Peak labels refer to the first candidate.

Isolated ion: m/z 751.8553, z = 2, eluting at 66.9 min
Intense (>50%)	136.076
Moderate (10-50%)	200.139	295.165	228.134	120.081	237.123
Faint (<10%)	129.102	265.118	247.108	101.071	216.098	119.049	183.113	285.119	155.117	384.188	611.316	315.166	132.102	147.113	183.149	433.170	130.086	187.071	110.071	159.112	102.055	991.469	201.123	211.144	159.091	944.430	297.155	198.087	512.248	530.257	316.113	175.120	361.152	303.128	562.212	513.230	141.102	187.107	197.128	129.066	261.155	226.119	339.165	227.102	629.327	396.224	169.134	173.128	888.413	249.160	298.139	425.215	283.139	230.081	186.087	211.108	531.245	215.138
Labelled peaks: 132.102: y1, 295.165: y2, 228.134: b2, 315.166: b3, 530.257: b5, 629.327: b6, 944.430: b9, 211.108: b2-NH3, 297.155: b3-H2O, 298.139: b3-NH3, 425.215: b4-H2O, 512.248: b5-H2O, 513.230: b5-NH3, 611.316: b6-H2O, 200.139: a2, 159.112: internal-SV-CO, 173.128: internal-IS-CO, 183.113: internal-IS-H2O, 187.071: internal-EG, 187.107: internal-SV, 198.087: internal-SQ-H2O, 201.123: internal-IS, 216.098: internal-SQ, 237.123: internal-YT-CO, 247.108: internal-YT-H2O, 265.118: internal-YT, 285.119: internal-SQS-H2O, 303.128: internal-SQS, 316.113: internal-EGE, 101.071: imm. Q, 102.055: imm. E, 136.076: imm. Y
Call: NISQSVEGEYTYL
Reliability: secure
Calculated mass: 1501.6937 Da; Matched intensity: 73%; Backbone bonds with an ion: 7 of 12; Observed mass: 1501.696 Da; Termini: one end was not made by the enzyme

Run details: Sample from Drosophila melanogaster. Proteolytic enzyme: trypsin. Acquired on Q Exactive with HCD.